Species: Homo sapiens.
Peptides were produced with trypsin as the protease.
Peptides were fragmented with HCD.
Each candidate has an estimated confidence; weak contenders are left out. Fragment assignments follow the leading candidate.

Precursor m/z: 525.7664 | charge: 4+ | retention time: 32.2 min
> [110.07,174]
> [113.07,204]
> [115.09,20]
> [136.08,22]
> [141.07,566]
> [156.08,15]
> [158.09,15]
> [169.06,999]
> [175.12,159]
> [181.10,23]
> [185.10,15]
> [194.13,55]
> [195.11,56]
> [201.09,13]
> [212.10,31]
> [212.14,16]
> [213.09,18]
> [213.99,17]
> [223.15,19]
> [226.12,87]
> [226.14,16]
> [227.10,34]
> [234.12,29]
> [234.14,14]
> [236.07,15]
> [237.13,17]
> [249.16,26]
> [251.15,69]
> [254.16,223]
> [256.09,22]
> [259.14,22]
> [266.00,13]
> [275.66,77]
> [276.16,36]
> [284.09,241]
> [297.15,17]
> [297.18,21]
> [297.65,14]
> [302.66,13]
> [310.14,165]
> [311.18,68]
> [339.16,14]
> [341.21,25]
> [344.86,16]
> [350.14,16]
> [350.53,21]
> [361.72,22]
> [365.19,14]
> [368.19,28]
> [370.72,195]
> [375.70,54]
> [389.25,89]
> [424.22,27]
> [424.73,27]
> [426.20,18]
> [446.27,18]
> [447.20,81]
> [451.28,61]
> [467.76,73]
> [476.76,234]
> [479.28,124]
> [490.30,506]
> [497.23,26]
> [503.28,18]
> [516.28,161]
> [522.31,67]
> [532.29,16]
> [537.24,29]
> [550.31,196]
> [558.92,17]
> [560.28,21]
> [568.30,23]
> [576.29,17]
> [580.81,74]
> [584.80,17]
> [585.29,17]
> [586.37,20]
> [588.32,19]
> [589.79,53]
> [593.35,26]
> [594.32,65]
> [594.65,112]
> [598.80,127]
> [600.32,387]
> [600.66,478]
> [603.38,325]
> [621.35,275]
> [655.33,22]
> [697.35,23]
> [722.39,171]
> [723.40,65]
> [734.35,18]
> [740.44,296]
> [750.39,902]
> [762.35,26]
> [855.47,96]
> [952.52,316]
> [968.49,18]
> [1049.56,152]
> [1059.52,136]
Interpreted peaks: 110.07 imm H; 158.09 y_1-NH3; 169.06 b_2-H2O; 175.12 y_1; 195.11 internal PP; 201.09 internal AE; 213.09 internal DP; 223.15 internal HL-CO; 226.12 internal PQ; 227.10 internal EP; 251.15 internal HL; 254.16 internal PR; 259.14 y_2-NH3; 276.16 y_2; 284.09 b_3-H2O; 297.15 internal PQA; 310.14 internal PPD; 350.14 internal PDH; 350.53 y_9 3+; 361.72 y_6-H2O 2+; 368.19 internal PQAA; 370.72 y_6 2+; 389.25 y_3; 447.20 internal PPDH; 467.76 y_8-H2O 2+; 476.76 y_8 2+; 490.30 y_4; 497.23 internal PQAAE; 516.28 y_9-H2O 2+; 537.24 b_5-H2O; 550.31 internal PRPQA; 560.28 internal PPDHL; 580.81 y_10-H2O 2+; 600.32 y_16 3+; 600.66 y_16 3+ isotope; 603.38 y_5; 621.35 internal PRPQAA; 723.40 y_6-NH3; 740.44 y_6; 762.35 b_7-H2O; 855.47 y_7; 952.52 y_8; 1049.56 y_9
Best candidate: [Acetyl]-SGDPRPQAAEPPDHLTITR (confidence 99%)
Mods: acetylation on the N-terminus | Matched intensity: 64% | Cleavages seen: 10 of 18 | Measured neutral mass: 2099.036 Da